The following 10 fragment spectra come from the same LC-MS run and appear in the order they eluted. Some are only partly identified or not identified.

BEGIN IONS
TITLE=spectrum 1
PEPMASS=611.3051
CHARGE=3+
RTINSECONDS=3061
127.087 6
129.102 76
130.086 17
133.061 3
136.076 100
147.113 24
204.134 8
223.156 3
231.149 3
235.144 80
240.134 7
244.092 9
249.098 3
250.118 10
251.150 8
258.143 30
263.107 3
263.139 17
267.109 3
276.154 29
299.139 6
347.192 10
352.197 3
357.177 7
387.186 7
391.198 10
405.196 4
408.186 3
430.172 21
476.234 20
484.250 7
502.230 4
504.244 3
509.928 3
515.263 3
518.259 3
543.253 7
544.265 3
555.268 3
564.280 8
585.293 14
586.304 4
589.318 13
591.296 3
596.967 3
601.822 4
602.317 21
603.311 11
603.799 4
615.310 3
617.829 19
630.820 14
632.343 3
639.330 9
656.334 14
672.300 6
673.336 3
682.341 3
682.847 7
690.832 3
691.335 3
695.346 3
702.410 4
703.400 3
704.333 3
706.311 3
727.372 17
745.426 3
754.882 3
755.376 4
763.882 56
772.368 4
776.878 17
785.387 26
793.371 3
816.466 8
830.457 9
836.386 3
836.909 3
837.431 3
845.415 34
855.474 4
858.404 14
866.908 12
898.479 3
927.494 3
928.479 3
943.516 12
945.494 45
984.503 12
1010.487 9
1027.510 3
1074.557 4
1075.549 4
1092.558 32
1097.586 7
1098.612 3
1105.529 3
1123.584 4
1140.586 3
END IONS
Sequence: [Carbamyl]-VYYEHLEKAATHAEK (high, 99%)
Modified residues: carbamylation on the N-terminus
Molecular formula: C82H122N22O26
Monoisotopic mass: 1830.8901 Da
Measured neutral mass: 1830.893 Da
Peaks accounted for: y1-H2O at 129.102 | y1-NH3 at 130.086 | imm Y at 136.076 | y1 at 147.113 | y2-H2O at 258.143 | y2 at 276.154 | y3 at 347.192 | YEH internal at 430.172 | y4 at 484.250 | YEHL internal at 543.253 | b8-H2O++ at 544.265 | y5 at 585.293 | y11++ at 617.829 | y6 at 656.334 | y7 at 727.372 | y13-H2O++ at 754.882 | y13++ at 763.882 | y14++ at 845.415 | y8 at 855.474 | y9 at 984.503 | y10 at 1097.586 | b8 at 1105.529

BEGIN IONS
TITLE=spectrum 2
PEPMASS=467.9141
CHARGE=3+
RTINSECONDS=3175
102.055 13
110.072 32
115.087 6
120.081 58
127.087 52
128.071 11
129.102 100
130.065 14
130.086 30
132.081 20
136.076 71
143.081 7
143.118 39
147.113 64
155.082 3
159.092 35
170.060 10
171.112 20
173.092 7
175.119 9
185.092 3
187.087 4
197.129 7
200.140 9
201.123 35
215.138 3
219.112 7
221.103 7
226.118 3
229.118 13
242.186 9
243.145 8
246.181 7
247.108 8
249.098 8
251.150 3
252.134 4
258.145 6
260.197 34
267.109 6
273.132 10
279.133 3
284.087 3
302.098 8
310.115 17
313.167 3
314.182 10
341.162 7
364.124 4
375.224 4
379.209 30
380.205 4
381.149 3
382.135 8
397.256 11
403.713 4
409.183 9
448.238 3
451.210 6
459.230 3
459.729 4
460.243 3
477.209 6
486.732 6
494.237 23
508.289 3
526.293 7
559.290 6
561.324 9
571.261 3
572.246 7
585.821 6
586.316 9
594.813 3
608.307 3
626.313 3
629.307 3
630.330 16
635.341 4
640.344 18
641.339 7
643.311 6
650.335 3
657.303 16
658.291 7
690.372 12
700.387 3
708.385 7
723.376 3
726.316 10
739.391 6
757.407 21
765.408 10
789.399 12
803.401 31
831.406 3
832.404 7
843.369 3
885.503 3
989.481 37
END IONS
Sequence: [Carbamyl]-VAAKWYNEHLK (high, 99%)
Modified residues: carbamylation on the N-terminus
Molecular formula: C65H96N18O17
Monoisotopic mass: 1400.7201 Da
Measured neutral mass: 1400.720 Da
Peaks accounted for: imm E at 102.055 | imm H at 110.072 | a1 at 115.087 | y1-H2O at 129.102 | y1-NH3 at 130.086 | imm Y at 136.076 | b1 at 143.081 | y1 at 147.113 | imm W at 159.092 | y2-H2O at 242.186 | y2 at 260.197 | NEH internal at 381.149 | y3 at 397.256 | y7-NH3++ at 486.732 | b8-H2O++ at 494.237 | y4-H2O at 508.289 | y4 at 526.293 | y8++ at 559.290 | y9++ at 594.813 | y10++ at 630.330 | y5 at 640.344 | y6 at 803.401 | y7 at 989.481

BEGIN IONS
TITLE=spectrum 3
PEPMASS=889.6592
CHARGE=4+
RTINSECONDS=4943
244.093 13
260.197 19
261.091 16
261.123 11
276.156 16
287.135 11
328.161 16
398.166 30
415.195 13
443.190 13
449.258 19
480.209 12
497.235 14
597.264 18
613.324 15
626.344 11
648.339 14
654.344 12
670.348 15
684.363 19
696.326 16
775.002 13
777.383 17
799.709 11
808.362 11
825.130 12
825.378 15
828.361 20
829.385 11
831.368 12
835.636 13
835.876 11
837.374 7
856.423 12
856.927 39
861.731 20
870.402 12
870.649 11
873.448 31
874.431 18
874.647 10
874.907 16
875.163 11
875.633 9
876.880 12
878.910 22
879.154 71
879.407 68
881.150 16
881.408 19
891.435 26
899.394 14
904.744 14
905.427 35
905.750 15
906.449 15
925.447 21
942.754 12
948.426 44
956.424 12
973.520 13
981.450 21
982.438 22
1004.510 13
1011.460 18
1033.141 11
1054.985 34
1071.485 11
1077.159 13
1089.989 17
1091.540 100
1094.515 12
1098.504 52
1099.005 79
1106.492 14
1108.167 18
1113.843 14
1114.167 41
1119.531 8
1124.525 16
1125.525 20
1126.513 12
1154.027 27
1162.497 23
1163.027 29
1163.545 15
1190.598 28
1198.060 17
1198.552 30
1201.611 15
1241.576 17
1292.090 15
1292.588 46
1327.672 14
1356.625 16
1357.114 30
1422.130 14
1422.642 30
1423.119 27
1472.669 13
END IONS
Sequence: [Carbamyl]-AQQDKVMETSAQSSGDHQEQHVSVQEMQELK (low, 60%); else AQQDK[Carbamyl]VMETSAQSSGDHQEQHVSVQEMQELK (low, 40%)
Localization is not certain.
Measured neutral mass: 3554.608 Da
Peaks accounted for (best match): y2 at 260.197 | SAQ internal at 287.135 | b5-NH3 at 597.264 | y5 at 648.339 | b6-NH3 at 696.326 | y6 at 777.383 | y14++ at 856.927 | y23+++ at 861.731 | y24+++ at 904.744 | y15++ at 925.447 | y25+++ at 948.426 | b8-NH3 at 956.424 | y26+++ at 981.450 | y8 at 1004.510 | y17++ at 1011.460 | y18++ at 1054.985 | y19-NH3++ at 1089.989 | y9 at 1091.540 | y19++ at 1098.504 | y19++ M+1 at 1099.005 | y20-NH3++ at 1154.027 | y10 at 1190.598 | y21++ at 1198.060 | y21++ M+1 at 1198.552 | y22++ at 1241.576 | y23++ at 1292.090 | y23++ M+1 at 1292.588 | y11 at 1327.672 | y24++ at 1356.625 | y25++ at 1422.130 | y25++ M+1 at 1422.642

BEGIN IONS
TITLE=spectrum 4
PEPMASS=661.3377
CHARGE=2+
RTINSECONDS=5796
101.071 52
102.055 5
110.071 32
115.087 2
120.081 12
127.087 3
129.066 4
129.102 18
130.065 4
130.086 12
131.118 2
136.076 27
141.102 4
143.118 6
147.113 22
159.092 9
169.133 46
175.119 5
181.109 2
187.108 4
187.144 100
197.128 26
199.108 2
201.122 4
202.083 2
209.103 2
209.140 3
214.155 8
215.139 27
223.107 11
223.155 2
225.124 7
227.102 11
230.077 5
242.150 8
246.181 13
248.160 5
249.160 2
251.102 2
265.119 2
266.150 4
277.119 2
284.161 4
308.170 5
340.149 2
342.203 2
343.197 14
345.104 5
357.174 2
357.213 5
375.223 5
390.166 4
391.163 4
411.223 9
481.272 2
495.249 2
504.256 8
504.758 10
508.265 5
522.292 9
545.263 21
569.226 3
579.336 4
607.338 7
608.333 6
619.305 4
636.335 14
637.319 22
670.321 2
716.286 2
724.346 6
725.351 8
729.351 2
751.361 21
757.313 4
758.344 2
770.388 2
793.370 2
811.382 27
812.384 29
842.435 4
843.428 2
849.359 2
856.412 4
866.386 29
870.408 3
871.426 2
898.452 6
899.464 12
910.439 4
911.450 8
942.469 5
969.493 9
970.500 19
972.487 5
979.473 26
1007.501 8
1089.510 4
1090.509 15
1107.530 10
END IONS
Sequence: TLQLDN[Deamidated]NFEVK (medium, 75%); else TLQLDNN[Deamidated]FEVK (very low, 25%)
Localization is not certain.
Measured neutral mass: 1320.661 Da
Peaks accounted for (best match): imm Q at 101.071 | imm E at 102.055 | imm F at 120.081 | y1-H2O at 129.102 | y1-NH3 at 130.086 | y1 at 147.113 | a2 at 187.144 | b2-H2O at 197.128 | N[Deamidated]N-CO internal at 202.083 | LQ-CO internal at 214.155 | b2 at 215.139 | N[Deamidated]N internal at 230.077 | LQ internal at 242.150 | y2 at 246.181 | FE internal at 277.119 | b3 at 343.197 | DN[Deamidated]N internal at 345.104 | QLD internal at 357.174 | y3-H2O at 357.213 | y3 at 375.223 | NFE internal at 391.163 | y4 at 522.292 | y9-H2O++ at 545.263 | y5-NH3 at 619.305 | y5 at 636.335 | y6 at 751.361 | y7-NH3 at 849.359 | y7 at 866.386 | y8 at 979.473 | y9-H2O at 1089.510 | y9-NH3 at 1090.509 | y9 at 1107.530

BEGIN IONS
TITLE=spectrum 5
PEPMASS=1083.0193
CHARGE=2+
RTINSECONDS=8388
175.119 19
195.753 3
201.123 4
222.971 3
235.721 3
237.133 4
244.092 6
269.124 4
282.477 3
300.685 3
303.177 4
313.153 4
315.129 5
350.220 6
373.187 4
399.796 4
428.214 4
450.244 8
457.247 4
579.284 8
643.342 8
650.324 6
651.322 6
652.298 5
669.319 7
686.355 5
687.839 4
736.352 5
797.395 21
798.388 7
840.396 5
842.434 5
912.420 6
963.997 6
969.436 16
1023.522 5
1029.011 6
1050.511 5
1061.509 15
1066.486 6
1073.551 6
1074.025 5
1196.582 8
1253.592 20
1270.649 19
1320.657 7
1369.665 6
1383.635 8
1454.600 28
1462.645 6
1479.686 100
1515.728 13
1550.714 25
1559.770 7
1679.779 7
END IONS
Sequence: [Carbamyl]-LSKNEAPEGNLGDFAEFQR (high, 99%)
Modified residues: carbamylation on the N-terminus
Molecular formula: C93H141N27O33
Monoisotopic mass: 2164.0185 Da
Measured neutral mass: 2164.024 Da
Peaks accounted for: y1 at 175.119 | NE internal at 244.092 | y2 at 303.177 | NEA internal at 315.129 | y3 at 450.244 | y4 at 579.284 | y5 at 650.324 | b6-NH3 at 669.319 | b6 at 686.355 | y6 at 797.395 | y15++ at 840.396 | y7 at 912.420 | y8 at 969.436 | b10-NH3 at 1066.486 | p-H2O++ at 1074.025 | b11 at 1196.582 | b12 at 1253.592 | y13-NH3 at 1462.645 | y13 at 1479.686 | b14 at 1515.728 | y14 at 1550.714 | y15 at 1679.779

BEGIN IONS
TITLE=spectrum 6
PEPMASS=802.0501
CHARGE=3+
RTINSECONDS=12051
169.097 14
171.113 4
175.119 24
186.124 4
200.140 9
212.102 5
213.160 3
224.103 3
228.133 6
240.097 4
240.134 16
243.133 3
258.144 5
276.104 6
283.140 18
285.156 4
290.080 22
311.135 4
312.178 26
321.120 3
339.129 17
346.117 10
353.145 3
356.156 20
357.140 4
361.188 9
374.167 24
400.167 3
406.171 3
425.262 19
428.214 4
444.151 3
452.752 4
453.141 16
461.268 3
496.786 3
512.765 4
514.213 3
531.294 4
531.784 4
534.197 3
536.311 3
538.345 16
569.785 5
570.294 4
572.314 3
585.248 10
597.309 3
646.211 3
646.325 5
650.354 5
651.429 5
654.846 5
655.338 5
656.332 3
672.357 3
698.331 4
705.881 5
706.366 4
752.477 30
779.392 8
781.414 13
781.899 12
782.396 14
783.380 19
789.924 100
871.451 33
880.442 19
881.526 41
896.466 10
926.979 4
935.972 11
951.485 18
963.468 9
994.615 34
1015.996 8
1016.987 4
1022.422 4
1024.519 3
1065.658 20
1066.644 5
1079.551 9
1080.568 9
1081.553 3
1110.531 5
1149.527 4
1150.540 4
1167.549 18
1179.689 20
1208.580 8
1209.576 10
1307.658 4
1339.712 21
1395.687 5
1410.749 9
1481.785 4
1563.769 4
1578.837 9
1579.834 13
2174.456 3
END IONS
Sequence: [Carbamyl]-DSKC[Carbamidomethyl]EYPAAC[Carbamidomethyl]NALETLLIHR (high, 99%)
Modified residues: carbamylation on the N-terminus, carbamidomethylation on C4 and carbamidomethylation on C10
Molecular formula: C101H162N30O34S2
Monoisotopic mass: 2403.1311 Da
Measured neutral mass: 2403.128 Da
Peaks accounted for: PA internal at 169.097 | y1 at 175.119 | PAA internal at 240.134 | LE internal at 243.133 | C[Carbamidomethyl]E internal at 290.080 | y2 at 312.178 | AC[Carbamidomethyl]N internal at 346.117 | b3-H2O at 356.156 | b3-NH3 at 357.140 | b3 at 374.167 | PAAC[Carbamidomethyl] internal at 400.167 | y3 at 425.262 | NALE internal at 428.214 | C[Carbamidomethyl]EY internal at 453.141 | b4 at 534.197 | y4 at 538.345 | PAAC[Carbamidomethyl]NA internal at 585.248 | b5-NH3 at 646.211 | y5 at 651.429 | y12++ at 705.881 | y6 at 752.477 | y14-NH3++ at 781.414 | y14++ at 789.924 | y15++ at 871.451 | y7 at 881.526 | y16-H2O++ at 926.979 | y16++ at 935.972 | y17++ at 1015.996 | y10 at 1179.689 | y11 at 1339.712 | y12 at 1410.749 | y13 at 1481.785 | y14 at 1578.837 | y14 M+1 at 1579.834

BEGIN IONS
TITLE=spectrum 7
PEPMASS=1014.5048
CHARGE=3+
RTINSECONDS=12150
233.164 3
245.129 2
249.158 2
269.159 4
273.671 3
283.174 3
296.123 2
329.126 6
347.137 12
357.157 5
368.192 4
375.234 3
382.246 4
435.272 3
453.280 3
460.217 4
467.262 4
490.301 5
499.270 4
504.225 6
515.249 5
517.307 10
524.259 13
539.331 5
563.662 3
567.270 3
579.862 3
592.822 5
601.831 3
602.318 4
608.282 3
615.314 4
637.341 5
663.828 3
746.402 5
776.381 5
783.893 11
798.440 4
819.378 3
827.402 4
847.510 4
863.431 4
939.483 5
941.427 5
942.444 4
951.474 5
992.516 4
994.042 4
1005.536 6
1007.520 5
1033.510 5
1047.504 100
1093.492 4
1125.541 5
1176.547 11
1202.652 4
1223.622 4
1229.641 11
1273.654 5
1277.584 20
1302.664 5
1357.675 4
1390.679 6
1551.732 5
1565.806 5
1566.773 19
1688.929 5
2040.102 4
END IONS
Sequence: [Carbamyl]-YLPKLASGETVAAFC[Carbamidomethyl]LTEPSSGSDAASIR (fairly high, 90%)
Modified residues: carbamylation on the N-terminus and carbamidomethylation on C15
Molecular formula: C131H209N35O46S
Monoisotopic mass: 3040.4812 Da
Measured neutral mass: 3040.493 Da
Peaks accounted for: y3 at 375.234 | y11-H2O++ at 515.249 | y5 at 517.307 | y11++ at 524.259 | b11-H2O++ at 592.822 | b11++ at 601.831 | y6-NH3 at 615.314 | b12++ at 637.341 | b14++ at 746.402 | y8 at 776.381 | b7-H2O at 798.440 | y9 at 863.431 | y11 at 1047.504 | y12 at 1176.547 | b11 at 1202.652 | b12 at 1273.654 | y13 at 1277.584 | y14 at 1390.679

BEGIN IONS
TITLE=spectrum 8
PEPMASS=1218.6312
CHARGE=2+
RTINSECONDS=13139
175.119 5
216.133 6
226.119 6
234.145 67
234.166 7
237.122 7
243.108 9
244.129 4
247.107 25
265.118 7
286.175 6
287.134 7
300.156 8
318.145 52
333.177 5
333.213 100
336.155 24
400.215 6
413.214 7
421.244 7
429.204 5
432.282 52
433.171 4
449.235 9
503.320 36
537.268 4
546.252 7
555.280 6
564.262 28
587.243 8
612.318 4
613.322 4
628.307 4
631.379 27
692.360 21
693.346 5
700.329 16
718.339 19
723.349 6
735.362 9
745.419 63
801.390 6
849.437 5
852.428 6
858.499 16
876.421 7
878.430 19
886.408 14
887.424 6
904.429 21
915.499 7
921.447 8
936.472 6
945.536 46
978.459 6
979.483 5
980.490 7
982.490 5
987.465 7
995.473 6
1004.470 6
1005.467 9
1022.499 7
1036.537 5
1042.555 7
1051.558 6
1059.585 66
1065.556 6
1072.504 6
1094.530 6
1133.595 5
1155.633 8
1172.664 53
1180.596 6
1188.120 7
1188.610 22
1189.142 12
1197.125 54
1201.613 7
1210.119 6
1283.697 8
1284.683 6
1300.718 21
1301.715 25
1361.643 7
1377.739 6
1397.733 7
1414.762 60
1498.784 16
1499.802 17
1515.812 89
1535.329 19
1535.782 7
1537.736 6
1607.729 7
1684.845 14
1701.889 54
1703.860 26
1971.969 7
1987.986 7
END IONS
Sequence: YTALDK[Carbamyl]WTNQLNSLNQAVVSK (high, 99%)
Modified residues: carbamylation on K6
Molecular formula: C107H170N30O35
Monoisotopic mass: 2435.2445 Da
Measured neutral mass: 2435.248 Da
Peaks accounted for: y2-H2O at 216.133 | y2 at 234.145 | a2 at 237.122 | NQ internal at 243.108 | b2-H2O at 247.107 | b2 at 265.118 | TAL internal at 286.175 | DK[Carbamyl] internal at 287.134 | ALD internal at 300.156 | b3-H2O at 318.145 | y3 at 333.213 | b3 at 336.155 | NQAV internal at 413.214 | a4 at 421.244 | y4 at 432.282 | b4 at 449.235 | y5 at 503.320 | b5-H2O at 546.252 | b5 at 564.262 | y6 at 631.379 | b6-NH3 at 718.339 | b6 at 735.362 | y7 at 745.419 | y8 at 858.499 | b7-NH3 at 904.429 | b7 at 921.447 | y9 at 945.536 | b8-NH3 at 1005.467 | b8 at 1022.499 | y10-NH3 at 1042.555 | y10 at 1059.585 | y11-NH3 at 1155.633 | y11 at 1172.664 | p-NH3++ at 1210.119 | y12-NH3 at 1283.697 | y12 at 1300.718 | y12 M+1 at 1301.715 | y13-NH3 at 1397.733 | y13 at 1414.762 | y14-NH3 at 1498.784 | y14 at 1515.812 | y15 at 1701.889

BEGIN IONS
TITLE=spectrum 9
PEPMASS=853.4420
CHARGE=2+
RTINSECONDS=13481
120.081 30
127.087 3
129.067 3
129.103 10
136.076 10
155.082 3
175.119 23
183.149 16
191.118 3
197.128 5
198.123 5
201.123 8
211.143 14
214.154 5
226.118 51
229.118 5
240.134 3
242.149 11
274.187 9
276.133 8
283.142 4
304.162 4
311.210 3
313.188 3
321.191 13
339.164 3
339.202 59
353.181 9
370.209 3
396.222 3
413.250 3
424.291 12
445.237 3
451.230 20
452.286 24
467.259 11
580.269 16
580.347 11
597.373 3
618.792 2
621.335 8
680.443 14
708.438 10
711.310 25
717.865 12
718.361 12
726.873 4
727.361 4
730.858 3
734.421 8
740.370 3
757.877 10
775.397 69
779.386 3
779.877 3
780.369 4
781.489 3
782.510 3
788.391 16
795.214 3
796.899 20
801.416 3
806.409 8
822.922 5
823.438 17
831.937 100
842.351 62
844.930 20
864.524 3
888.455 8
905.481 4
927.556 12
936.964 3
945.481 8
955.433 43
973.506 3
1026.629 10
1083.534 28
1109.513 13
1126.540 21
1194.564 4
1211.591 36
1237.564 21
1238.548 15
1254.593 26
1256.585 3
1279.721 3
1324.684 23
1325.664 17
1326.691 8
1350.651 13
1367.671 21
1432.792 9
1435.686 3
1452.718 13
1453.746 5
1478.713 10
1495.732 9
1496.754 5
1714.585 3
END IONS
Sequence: LPQIQK[Carbamyl]IMMEFER (high, 99%)
Modified residues: carbamylation on K6
Molecular formula: C75H124N20O21S2
Monoisotopic mass: 1704.8691 Da
Measured neutral mass: 1704.869 Da
Peaks accounted for: imm F at 120.081 | y1 at 175.119 | a2 at 183.149 | PQ-CO internal at 198.123 | b2 at 211.143 | QI-CO internal at 214.154 | PQ internal at 226.118 | QI internal at 242.149 | y2 at 304.162 | a3 at 311.210 | b3-H2O at 321.191 | b3 at 339.202 | QIQ internal at 370.209 | IQK[Carbamyl] internal at 413.250 | a4 at 424.291 | y3 at 451.230 | b4 at 452.286 | PQIQ internal at 467.259 | y4 at 580.269 | b5 at 580.347 | y9-H2O++ at 618.792 | y5 at 711.310 | b6-NH3 at 734.421 | b12-NH3++ at 757.877 | y12-NH3++ at 788.391 | y12++ at 796.899 | y6 at 842.351 | p-NH3++ at 844.930 | b7 at 864.524 | y7 at 955.433 | y8-NH3 at 1109.513 | y8 at 1126.540 | y9-NH3 at 1237.564 | y9 at 1254.593 | y10-NH3 at 1350.651 | y10 at 1367.671 | y11-NH3 at 1478.713 | y11 at 1495.732

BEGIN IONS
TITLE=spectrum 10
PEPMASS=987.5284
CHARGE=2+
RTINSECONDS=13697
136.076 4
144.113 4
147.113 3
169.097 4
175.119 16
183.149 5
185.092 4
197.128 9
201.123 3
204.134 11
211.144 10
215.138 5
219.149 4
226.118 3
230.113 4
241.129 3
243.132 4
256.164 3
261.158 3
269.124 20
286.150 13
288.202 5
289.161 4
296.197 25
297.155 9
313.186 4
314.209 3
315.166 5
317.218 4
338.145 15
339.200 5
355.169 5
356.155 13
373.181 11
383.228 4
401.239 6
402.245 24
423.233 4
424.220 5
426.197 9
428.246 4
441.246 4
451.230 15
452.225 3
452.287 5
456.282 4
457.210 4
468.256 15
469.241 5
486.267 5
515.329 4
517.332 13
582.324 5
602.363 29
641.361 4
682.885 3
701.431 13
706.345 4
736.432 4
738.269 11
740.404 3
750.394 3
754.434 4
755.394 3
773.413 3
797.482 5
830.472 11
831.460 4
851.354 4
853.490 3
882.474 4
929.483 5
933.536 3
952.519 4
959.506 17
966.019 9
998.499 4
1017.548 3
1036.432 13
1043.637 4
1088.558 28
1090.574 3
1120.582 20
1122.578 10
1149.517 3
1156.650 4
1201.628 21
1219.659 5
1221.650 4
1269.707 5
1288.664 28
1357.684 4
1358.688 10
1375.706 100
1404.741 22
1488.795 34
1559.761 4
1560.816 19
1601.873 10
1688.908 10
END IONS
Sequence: [Carbamyl]-KNSLISSLEEEVSILNR (high, 98%)
Modified residues: carbamylation on the N-terminus
Molecular formula: C83H144N24O31
Monoisotopic mass: 1973.0429 Da
Measured neutral mass: 1973.042 Da
Peaks accounted for: a1 at 144.113 | y1 at 175.119 | SL internal at 201.123 | LE-CO internal at 215.138 | LE internal at 243.132 | b2-NH3 at 269.124 | b2 at 286.150 | y2 at 289.161 | SLI-H2O internal at 296.197 | NSL-H2O internal at 297.155 | SLI internal at 314.209 | NSL internal at 315.166 | b3-H2O at 355.169 | b3-NH3 at 356.155 | b3 at 373.181 | SLIS internal at 401.239 | y3 at 402.245 | b4-H2O at 468.256 | b4-NH3 at 469.241 | b4 at 486.267 | y4 at 515.329 | b5-NH3 at 582.324 | y5 at 602.363 | y6 at 701.431 | b7-H2O at 755.394 | b7 at 773.413 | y7 at 830.472 | y8 at 959.506 | y9 at 1088.558 | y10 at 1201.628 | y11 at 1288.664 | y12-H2O at 1357.684 | y12-NH3 at 1358.688 | y12 at 1375.706 | y13 at 1488.795 | y14 at 1601.873 | y15 at 1688.908

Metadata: Sampled organism(s): Homo sapiens. The sample: strain: LoVo. The digestion used trypsin. Precursors were fragmented using HCD.